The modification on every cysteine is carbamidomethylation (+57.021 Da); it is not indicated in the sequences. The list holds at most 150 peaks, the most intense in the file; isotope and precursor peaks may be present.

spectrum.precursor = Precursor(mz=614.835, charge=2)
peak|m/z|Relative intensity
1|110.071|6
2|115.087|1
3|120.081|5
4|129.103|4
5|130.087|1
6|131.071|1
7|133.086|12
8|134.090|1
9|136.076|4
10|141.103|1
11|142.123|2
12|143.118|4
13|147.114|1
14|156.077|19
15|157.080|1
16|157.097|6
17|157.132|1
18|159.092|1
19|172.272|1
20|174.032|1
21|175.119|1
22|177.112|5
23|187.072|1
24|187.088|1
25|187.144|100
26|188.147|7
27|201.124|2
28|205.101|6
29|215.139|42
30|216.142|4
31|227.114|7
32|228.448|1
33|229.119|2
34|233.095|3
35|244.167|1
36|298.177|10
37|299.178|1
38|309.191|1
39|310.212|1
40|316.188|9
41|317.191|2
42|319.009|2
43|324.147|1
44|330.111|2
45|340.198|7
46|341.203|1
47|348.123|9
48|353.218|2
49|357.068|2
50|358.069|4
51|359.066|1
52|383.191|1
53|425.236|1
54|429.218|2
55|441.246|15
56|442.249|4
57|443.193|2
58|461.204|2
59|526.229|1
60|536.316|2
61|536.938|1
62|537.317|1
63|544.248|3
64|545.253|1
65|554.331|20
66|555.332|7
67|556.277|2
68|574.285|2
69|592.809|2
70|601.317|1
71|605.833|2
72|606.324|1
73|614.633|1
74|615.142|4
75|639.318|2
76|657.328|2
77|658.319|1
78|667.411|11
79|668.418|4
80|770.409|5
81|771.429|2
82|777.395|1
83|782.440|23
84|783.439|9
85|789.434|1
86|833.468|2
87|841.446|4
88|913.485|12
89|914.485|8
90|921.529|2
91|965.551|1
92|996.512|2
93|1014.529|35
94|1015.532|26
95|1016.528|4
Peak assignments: 156.077 -> y1; 227.114 -> y2; 340.198 -> y3; 441.246 -> y4; 554.331 -> y5; 667.411 -> y6; 782.440 -> y7; 913.485 -> y8; 1014.529 -> y9; 215.139 -> b2; 316.188 -> b3; 536.316 -> y5-H2O; 996.512 -> y9-H2O; 298.177 -> b3-H2O; 429.218 -> b4-H2O; 544.248 -> b5-H2O; 657.328 -> b6-H2O; 770.409 -> b7-H2O; 187.144 -> a2; 605.833 -> precursor-H2O++; 606.324 -> precursor-NH3++; 201.124 -> int DI-CO; 205.101 -> int TM-CO; 229.119 -> int DI; 233.095 -> int TM; 330.111 -> int TMD-H2O; 348.123 -> int TMD; 461.204 -> int LTMD; 110.071 -> immonium H; 157.080 -> y1 M+1; 188.147 -> a2 M+1; 216.142 -> b2 M+1; 299.178 -> b3-H2O M+1; 317.191 -> b3 M+1; 341.203 -> y3 M+1; 442.249 -> y4 M+1; 537.317 -> y5-H2O M+1; 545.253 -> b5-H2O M+1; 555.332 -> y5 M+1; 668.418 -> y6 M+1; 783.439 -> y7 M+1; 914.485 -> y8 M+1; 1015.532 -> y9 M+1; 1016.528 -> y9 M+2
Possible peptides:
1. TLTMDILTLAH	99%
PTMs: none | Calculated mass: 1227.6533 Da | Backbone bonds with an ion: 9 of 10 | From protein: Mucin-20 (MUC20, Q8N307) | Residues: 154-164 | Species: Homo sapiens | Precursor neutral mass: 1227.655 Da | Residues the ladder does not order: T1-L2

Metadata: The specimen is from Homo sapiens. These are HCD spectra.